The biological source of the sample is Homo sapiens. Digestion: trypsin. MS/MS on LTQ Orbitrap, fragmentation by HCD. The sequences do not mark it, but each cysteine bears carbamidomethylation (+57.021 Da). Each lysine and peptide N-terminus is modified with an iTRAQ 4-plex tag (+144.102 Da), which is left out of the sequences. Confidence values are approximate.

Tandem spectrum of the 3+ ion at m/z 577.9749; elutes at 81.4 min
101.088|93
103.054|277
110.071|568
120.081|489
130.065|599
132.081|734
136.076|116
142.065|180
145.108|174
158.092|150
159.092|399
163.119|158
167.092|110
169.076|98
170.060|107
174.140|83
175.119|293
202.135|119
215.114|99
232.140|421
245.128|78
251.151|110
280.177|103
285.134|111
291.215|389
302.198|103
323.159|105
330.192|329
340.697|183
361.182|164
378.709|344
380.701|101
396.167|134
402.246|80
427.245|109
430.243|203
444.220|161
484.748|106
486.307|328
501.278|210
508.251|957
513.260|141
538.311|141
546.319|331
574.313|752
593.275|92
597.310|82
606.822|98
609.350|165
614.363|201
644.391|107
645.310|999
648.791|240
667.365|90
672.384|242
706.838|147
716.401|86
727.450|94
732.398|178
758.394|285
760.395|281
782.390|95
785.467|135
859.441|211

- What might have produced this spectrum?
  - GQPFWLTLHFEGR	99%

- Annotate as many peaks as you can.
  645.310 -> y5 | 508.251 -> y4 | 574.313 -> b4 | 110.071 -> imm. H | 120.081 -> imm. F | 232.140 -> y2 | 159.092 -> imm. W | 546.319 -> a4 | 330.192 -> b2 | 175.119 -> y1 | 758.394 -> y6 | 760.395 -> b5 | 859.441 -> y7 | 732.398 -> a5 | 145.108 -> intact tag | 361.182 -> y3 | 158.092 -> y1-NH3 | 285.134 -> internal HF | 251.151 -> internal LH | 427.245 -> b3 | 323.159 -> y5 2+ | 302.198 -> a2 | 215.114 -> y2-NH3 | 245.128 -> internal PF